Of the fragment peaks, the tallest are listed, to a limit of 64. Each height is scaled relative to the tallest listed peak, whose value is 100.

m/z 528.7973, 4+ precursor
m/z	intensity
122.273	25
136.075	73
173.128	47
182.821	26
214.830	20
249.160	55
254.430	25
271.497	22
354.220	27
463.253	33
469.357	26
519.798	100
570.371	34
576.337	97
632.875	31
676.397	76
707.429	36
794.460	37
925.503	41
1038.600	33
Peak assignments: 570.371 y5 | 707.429 y6 | 354.220 y6 2+ | 794.460 y7 | 925.503 y8 | 463.253 y8 2+ | 1038.600 y9 | 519.798 y9 2+ | 576.337 y10 2+ | 632.875 y11 2+ | 676.397 y12 2+ | 249.160 a2 | 136.075 imm. Y
Top candidate: YILDQGASLILMSHLGRPK [90%]
Intensity explained: 78%; Taxon: Eubacterium maltosivorans; Stretches of unproven order: Y1-A7, L15-K19

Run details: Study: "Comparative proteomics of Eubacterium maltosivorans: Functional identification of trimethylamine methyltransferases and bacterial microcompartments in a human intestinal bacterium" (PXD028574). Sampled organism(s): Eubacterium maltosivorans. Experimental condition: material: cells; medium: basal medium with 2.5 g/L peptone and 2.5 g/L yeast extract; treatment: carnitine; dose: 20 mM; time: late exponential phase. Peptides were produced with trypsin as the protease. The fragmentation method was HCD, and the measurements were made on Orbitrap Exploris 480.